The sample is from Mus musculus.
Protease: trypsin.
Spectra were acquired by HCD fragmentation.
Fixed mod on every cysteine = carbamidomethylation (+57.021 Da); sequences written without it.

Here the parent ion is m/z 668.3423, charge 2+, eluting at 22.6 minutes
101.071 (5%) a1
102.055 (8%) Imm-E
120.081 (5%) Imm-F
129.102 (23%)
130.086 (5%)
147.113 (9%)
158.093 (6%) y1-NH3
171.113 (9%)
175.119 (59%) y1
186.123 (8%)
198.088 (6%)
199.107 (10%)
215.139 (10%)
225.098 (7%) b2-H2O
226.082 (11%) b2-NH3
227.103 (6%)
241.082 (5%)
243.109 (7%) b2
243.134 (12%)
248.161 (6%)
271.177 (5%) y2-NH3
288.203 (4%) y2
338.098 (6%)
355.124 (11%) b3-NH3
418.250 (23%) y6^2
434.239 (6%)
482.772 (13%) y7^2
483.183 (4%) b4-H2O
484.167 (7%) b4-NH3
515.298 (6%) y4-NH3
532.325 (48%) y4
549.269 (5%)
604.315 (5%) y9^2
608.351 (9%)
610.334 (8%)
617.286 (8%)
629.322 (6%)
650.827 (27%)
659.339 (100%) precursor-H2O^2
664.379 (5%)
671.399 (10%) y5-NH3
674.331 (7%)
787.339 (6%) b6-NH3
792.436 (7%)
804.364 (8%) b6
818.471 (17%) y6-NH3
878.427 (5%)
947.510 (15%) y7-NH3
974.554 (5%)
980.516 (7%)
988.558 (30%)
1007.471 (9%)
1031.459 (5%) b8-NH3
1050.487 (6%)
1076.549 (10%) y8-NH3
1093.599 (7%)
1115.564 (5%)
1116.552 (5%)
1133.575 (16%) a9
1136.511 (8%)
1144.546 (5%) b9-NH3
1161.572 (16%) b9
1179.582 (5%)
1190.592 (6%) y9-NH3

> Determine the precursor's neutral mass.
1334.670 Da, i.e. (m/z − 1.00728) × 2.

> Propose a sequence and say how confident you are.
{"QNEEFRPFIR": 0.99}

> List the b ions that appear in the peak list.
b2, b6 and b9.

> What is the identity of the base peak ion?
The peak at m/z 659.339 belongs to precursor-H2O^2, i.e. the whole peptide after loss of water.